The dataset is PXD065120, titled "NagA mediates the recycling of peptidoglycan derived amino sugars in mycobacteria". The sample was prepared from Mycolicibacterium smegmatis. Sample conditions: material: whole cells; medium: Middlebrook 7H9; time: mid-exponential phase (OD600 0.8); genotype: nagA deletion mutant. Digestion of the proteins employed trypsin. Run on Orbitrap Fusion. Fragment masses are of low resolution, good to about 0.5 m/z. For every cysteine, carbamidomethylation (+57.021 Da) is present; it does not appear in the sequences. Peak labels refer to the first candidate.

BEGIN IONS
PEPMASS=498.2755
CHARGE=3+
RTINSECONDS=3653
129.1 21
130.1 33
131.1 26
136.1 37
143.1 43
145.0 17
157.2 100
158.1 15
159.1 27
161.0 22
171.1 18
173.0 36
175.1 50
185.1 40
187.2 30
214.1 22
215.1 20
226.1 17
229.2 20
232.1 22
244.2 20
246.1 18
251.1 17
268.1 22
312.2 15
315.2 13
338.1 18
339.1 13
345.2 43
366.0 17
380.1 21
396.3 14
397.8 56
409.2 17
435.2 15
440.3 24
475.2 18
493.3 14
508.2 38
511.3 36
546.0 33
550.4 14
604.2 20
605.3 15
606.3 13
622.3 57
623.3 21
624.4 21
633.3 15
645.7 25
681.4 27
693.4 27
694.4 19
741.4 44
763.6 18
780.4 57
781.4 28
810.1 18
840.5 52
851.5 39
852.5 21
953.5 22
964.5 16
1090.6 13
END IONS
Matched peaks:
175.1	y1 +R
246.1	y2 +A
345.2	y3 +V
173.0	y3 2+
508.2	y4 +Y
622.3	y5 +N
693.4	y6 +A
780.4	y7 +S
851.5	y8 +A
964.5	y9 +I
143.1	b2 +AA
244.2	b3 +T
493.3	b11 2+
157.2	y1-H2O
229.2	y2-NH3
226.1	b3-H2O
511.3	b6-H2O
136.1	Imm-Y
623.3	y5 13C
781.4	y7 13C
852.5	y8 13C
Putative peptide: AATLTAIASANYVAR (confidence 99%)
Formula: C65H109N19O21 | Precursor mass error: +0.1 ppm | Share of listed intensity explained: 43% | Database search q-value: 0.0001 | Source protein: Glycine dehydrogenase (decarboxylating) (gcvP, A0QYF7) | Residues: 766-780 | Measured neutral mass: 1491.805 Da | Order not fixed by the main ion series: L4-A6